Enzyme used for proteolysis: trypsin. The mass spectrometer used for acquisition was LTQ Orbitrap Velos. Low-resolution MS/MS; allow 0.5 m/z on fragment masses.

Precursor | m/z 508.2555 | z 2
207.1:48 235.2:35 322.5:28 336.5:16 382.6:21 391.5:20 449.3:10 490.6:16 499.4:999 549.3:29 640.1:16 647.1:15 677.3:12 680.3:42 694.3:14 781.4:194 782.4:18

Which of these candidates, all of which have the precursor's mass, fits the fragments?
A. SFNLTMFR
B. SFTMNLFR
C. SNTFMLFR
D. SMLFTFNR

B: SFTMNLFR. Series b and y, matched ions: 5 for A, 8 for B, 2 for C and 0 for D.

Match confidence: 0.99
Peak assignments: a2 at 207.1, b2 at 235.2, y6^2 at 391.5, prec-H2O^2 at 499.4, y4 at 549.3, b6-NH3 at 677.3, y5 at 680.3, b6 at 694.3, y6 at 781.4, y6+i at 782.4